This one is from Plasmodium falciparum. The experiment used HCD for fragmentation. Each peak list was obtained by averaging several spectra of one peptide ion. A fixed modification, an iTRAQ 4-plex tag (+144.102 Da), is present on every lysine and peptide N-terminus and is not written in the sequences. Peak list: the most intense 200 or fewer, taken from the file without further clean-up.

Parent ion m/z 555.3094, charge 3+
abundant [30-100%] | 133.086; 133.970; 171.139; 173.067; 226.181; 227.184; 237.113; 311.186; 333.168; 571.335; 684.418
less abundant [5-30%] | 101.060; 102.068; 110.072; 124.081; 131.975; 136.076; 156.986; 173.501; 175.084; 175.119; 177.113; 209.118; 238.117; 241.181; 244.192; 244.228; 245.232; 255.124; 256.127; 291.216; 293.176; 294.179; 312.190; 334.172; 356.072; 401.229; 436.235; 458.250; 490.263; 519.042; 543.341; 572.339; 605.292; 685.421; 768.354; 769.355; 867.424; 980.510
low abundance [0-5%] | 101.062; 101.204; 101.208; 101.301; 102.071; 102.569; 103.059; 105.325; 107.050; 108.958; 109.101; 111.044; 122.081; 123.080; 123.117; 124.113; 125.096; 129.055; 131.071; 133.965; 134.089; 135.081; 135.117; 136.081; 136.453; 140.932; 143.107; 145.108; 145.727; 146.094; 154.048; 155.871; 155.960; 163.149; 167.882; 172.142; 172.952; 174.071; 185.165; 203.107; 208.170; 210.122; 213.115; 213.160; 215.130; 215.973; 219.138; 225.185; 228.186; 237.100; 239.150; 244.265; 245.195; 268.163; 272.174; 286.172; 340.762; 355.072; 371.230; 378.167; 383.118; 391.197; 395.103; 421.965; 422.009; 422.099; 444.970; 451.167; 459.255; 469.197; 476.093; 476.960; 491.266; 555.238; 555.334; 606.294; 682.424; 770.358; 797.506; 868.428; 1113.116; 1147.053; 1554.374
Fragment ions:
175.119  y1
391.197  y3
490.263  y4
605.292  y5
768.354  y6
867.424  y7
980.510  y8
401.229  b3
458.250  b4
571.335  b5
684.418  b6
797.506  b7
543.341  a5
378.167  int(VYD)
136.076  immonium Y
145.108  intact tag
459.255  b4 iso1
491.266  y4 iso1
572.339  b5 iso1
606.294  y5 iso1
685.421  b6 iso1
769.355  y6 iso1
770.358  y6 iso2
868.428  y7 iso1
Peptide candidates:
- GAQGIIIVYDVTDR, very high
PTMs: only the fixed ones
Chemical formula: C71[13C]3H122N19[15N]O23
Theoretical neutral mass: 1662.9063 Da
Matched intensity: 23%
Bonds covered: 10 of 13